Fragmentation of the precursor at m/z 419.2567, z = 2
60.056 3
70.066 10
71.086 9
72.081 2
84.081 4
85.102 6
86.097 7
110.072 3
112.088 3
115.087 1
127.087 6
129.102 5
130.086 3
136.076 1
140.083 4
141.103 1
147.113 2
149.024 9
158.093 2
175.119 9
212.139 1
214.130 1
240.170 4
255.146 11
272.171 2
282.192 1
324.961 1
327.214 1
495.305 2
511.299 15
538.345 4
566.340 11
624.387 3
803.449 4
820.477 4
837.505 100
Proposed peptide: [Carbamidomethyl]-RLPAAPR (85%)
Modifications: carbamidomethylation on the N-terminus | Elemental formula: C36H64N14O9 | Explained intensity: 71% | Taxon: Verticillium dahliae | Order taken from the database: P3-A4
Interpreted peaks: 70.066 Imm-P, 86.097 Imm-L/I, 112.088 Imm-R-17, 158.093 y1-17, 175.119 y1, 214.130 b1, 255.146 y2-17, 272.171 y2, 327.214 b2, 495.305 b4, 511.299 y5, 538.345 a5, 566.340 b5, 624.387 y6, 837.505 precursor

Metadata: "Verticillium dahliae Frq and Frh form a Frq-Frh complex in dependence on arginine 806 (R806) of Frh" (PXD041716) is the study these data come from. Source species: Verticillium dahliae JR2. The study tests whether the clock proteins Frq and Frh of the plant pathogenic fungus Verticillium dahliae form a complex, and whether this depends on arginine 806 of Frh. GFP pull-downs from strains expressing Frh-GFP or Frh(R806H)-GFP were compared with a wild-type control carrying free GFP, in three biological replicates. Sample conditions: strain: JR2; material: mycelium; medium: simulated xylem medium; time: 2 days; extract: GFP pull-down eluate. The enzyme used for digestion was trypsin. Data acquired on Q Exactive HF. Note that fragments of known charge are reported as if singly charged.